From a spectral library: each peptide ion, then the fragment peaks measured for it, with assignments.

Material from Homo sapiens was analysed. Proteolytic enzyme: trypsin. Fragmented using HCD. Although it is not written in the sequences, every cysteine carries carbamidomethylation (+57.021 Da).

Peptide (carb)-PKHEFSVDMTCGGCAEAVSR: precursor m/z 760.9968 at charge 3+
159.112   7%, 171.076   5%, 175.119   21% (y1+), 201.123   3%, 215.139   2%
218.058   6% (int CG), 219.079   7%, 226.155   7%, 231.123   7%, 245.125   5% (y2-NH3+)
252.134   3% (b2-NH3+), 262.085   5% (int TC), 262.151   20% (y2+), 267.108   8% (int HE), 275.080   8% (int CGG)
302.134   8% (int SVD), 330.111   5% (int DMT-H2O), 345.203   6%, 348.123   2% (int DMT), 361.218   10% (y3+)
371.190   3% (int AEAV), 399.218   5%, 432.257   30% (y4+), 470.730   12%, 492.235   15% (b8++)
498.742   2%, 512.245   3%, 519.755   2%, 533.727   6% (y10++), 535.266   6% (b4+)
536.258   3%, 543.271   6%, 561.299   23% (y5+), 632.336   38% (y6+), 639.323   5%
682.333   2% (b5+), 685.280   2%, 695.284   2%, 710.324   2%, 715.298   9%
716.311   2%, 726.358   5%, 744.397   3%, 752.369   2%, 792.366   18% (y7+)
807.412   3%, 825.419   5%, 849.386   31% (y8+), 868.433   3% (b7+), 888.398   2% (y9-H2O+)
906.408   100% (y9+), 940.452   12%, 983.450   9% (b8+), 1049.424   5% (y10-NH3+), 1066.438   62% (y10+)
1071.492   6%, 1155.527   2%, 1167.488   25% (y11+), 1172.526   5%, 1173.548   2%
1215.539   2% (b10+), 1298.526   3% (y12+), 1413.547   2% (y13+), 1414.547   2% (y13+ isotope)
Conf.: very strong, 99%

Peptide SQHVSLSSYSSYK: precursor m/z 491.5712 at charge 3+
110.071   21% (immonium H), 119.049   6%, 129.066   7%, 129.102   19% (y1-H2O+), 130.086   12% (y1-NH3+)
136.075   77% (immonium Y), 147.076   10% (y2-NH3++), 147.112   21% (y1+), 157.060   5% (int SS-H2O), 173.128   14% (int SL-CO)
175.071   11% (int SS), 201.123   5% (int SL), 209.139   14% (int HV-CO), 216.097   6% (b2+), 223.107   40% (int SY-CO)
237.134   21% (int HV), 249.098   6%, 251.102   12% (int SY), 274.118   6%, 276.144   7%
288.144   10%, 292.164   7% (y2-H2O+), 295.158   7%, 302.113   7%, 303.671   8%
304.164   9%, 306.155   11% (int HVS-H2O), 310.175   28% (y2+), 312.676   15%, 318.119   5%
320.123   18% (int SSY-H2O), 324.163   11% (int HVS), 335.145   19% (b3-H2O+), 338.134   6% (int SSY), 353.156   35% (b3+)
389.144   6%, 393.179   8%, 397.207   27% (y3+), 421.219   12%, 424.229   7% (a4+)
431.192   5%, 435.198   7% (b4-NH3+), 440.193   5%, 452.224   27% (b4+), 466.230   8% (y4-H2O+)
484.239   100% (y4+), 504.222   6%, 521.245   30% (b5-H2O+), 535.261   9%, 539.256   34% (b5+)
608.276   8%, 626.288   5%, 629.291   6% (y5-H2O+), 634.329   18% (b6-H2O+), 647.301   54% (y5+)
652.340   12% (b6+), 716.321   6% (y6-H2O+), 721.363   6% (b7-H2O+), 734.333   56% (y6+), 768.319   8%
785.344   11%, 790.384   7%, 803.353   6% (y7-H2O+), 821.366   34% (y7+)
Conf.: very strong, 99%